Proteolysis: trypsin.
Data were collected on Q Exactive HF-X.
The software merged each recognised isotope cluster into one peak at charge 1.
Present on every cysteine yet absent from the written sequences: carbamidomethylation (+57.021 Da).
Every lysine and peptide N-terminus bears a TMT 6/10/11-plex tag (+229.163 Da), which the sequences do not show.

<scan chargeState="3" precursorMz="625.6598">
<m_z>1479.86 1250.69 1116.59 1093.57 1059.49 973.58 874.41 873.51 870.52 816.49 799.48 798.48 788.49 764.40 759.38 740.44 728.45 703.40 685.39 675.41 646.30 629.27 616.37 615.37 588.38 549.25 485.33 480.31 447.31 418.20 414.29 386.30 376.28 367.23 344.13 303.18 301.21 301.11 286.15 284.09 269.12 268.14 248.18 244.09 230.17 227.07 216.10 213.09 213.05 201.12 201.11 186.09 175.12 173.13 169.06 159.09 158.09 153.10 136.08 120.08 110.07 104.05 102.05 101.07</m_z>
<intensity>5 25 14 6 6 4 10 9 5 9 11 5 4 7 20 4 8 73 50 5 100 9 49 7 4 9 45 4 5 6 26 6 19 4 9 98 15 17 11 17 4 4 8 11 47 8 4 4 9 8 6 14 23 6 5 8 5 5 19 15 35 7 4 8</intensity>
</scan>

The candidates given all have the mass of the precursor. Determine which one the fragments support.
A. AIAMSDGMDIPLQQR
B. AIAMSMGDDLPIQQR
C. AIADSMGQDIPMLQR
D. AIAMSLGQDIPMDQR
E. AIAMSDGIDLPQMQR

Answer: D
Matched b and y ions stand at 7 for A, 7 for B, 5 for C, 16 for D and 7 for E.

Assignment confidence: 0.99
Fragment ions: 101.07 is immonium Q; 104.05 is immonium M; 158.09 is y1-NH3; 173.13 is int SL-CO; 175.12 is y1; 186.09 is int GQ; 201.12 is int SL; 216.10 is int QD-CO; 230.17 is cleaved tag; 244.09 is int QD; 286.15 is y2-NH3; 301.11 is int GQD; 301.21 is b1; 303.18 is y2; 344.13 is int PMD; 386.30 is a2; 414.29 is b2; 418.20 is y3; 485.33 is b3; 549.25 is y4; 588.38 is a4; 616.37 is b4; 629.27 is y5-NH3; 646.30 is y5; 675.41 is a5; 685.39 is b5-H2O; 703.40 is b5; 759.38 is y6; 788.49 is a6; 798.48 is b6-H2O; 816.49 is b6; 873.51 is b7; 874.41 is y7; 1059.49 is y9; 1116.59 is b9